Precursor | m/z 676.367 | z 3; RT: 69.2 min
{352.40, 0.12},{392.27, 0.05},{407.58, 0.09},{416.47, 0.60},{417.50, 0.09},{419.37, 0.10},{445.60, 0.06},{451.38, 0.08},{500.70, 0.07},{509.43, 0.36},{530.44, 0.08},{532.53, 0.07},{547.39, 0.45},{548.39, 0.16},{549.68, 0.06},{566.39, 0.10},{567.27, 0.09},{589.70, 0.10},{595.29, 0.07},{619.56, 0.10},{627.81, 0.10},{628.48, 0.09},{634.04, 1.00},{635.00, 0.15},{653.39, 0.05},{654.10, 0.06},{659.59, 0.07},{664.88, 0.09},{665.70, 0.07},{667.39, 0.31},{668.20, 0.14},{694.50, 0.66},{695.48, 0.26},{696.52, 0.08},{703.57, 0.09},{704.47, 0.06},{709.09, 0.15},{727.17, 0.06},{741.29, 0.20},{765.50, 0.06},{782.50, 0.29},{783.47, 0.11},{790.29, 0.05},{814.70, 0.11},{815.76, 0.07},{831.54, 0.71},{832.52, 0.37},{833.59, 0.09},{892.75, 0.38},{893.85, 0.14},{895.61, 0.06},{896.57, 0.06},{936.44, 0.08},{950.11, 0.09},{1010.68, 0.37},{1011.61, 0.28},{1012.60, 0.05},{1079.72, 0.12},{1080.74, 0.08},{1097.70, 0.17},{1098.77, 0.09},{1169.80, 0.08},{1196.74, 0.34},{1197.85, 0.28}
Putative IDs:
  RVYISYLDSVHFFRPK [99%]
PTMs: none
Calculated monoisotopic mass: 2026.0789 Da
Explained intensity: 58%
Protein's organism: Homo sapiens
Observed mass: 2026.079 Da
Labelled peaks:
419.37: b3
509.43: y8^2
530.44: y4-NH3
532.53: b4
547.39: y4
548.39: y4 M+1
619.56: b5
627.81: b15^3
667.39: b11^2
694.50: y5
695.48: y5 M+1
741.29: b12^2
765.50: b6-NH3
782.50: b6
783.47: b6 M+1
814.70: b13^2
831.54: y6
832.52: y6 M+1
892.75: b14^2
895.61: b7
1010.68: b8
1011.61: b8 M+1
1097.70: b9
1098.77: b9 M+1
1196.74: b10
1197.85: b10 M+1

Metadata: Proteins were proteolysed with trypsin. Tandem mass spectra were obtained on LTQ Orbitrap Elite by means of CID fragmentation. Low-resolution MS/MS; allow 0.5 m/z on fragment masses.